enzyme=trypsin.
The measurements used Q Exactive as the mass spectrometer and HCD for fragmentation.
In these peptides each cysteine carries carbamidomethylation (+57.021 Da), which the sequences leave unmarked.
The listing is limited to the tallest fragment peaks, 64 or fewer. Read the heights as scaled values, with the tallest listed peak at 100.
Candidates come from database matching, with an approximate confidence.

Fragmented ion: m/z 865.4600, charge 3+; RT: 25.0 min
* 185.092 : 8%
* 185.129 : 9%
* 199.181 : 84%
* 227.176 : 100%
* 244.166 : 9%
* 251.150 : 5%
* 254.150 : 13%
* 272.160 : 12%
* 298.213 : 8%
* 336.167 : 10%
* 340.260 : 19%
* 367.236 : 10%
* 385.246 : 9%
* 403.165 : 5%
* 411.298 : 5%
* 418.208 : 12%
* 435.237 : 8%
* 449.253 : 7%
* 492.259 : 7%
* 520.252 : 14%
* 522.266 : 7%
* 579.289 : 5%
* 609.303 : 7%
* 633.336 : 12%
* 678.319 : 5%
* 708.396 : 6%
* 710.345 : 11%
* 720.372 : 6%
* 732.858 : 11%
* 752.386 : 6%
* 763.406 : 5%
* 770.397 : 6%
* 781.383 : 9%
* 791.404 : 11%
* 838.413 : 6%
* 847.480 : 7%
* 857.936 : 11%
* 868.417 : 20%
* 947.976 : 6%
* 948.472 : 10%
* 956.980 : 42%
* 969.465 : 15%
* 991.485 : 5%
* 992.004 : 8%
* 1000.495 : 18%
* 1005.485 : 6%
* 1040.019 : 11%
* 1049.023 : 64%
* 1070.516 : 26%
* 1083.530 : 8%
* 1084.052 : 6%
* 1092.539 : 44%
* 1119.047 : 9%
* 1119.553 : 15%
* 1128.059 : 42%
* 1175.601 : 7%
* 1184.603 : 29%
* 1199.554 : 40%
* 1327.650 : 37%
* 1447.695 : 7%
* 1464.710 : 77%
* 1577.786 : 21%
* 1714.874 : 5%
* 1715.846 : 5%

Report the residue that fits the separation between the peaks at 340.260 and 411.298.
They sit 71.038 apart, and that matches alanine (A) (residue mass 71.037).

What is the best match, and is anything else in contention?
- ILIASPSPTHIHKETTSATSSPYR (firm, 99%)

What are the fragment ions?
mz,ion
435.24,y3
522.27,y4
609.30,y5
710.35,y6
781.38,y7
868.42,y8
969.47,y9
1070.52,y10
1199.55,y11
1327.65,y12
1464.71,y13
732.86,y13^2
1577.79,y14
857.94,y15^2
956.98,y17^2
1000.50,y18^2
1049.02,y19^2
1092.54,y20^2
1128.06,y21^2
1184.60,y22^2
227.18,b2
340.26,b3
411.30,b4
418.21,y3-NH3
1447.70,y13-NH3
947.98,y17-H2O^2
948.47,y17-NH3^2
991.49,y18-H2O^2
1040.02,y19-H2O^2
1083.53,y20-H2O^2
1119.05,y21-H2O^2
1119.55,y21-NH3^2
1175.60,y22-H2O^2
199.18,a2
185.09,SP internal
185.13,IA internal
251.15,HI internal
254.15,IAS-H2O internal
272.16,IAS internal
298.21,LIA internal
336.17,PTH internal
385.25,LIAS internal
449.25,PTHI internal
520.25,PSPTH internal
633.34,PSPTHI internal

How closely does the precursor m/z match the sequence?
+3.1 ppm, based on a calculated m/z of 865.4573.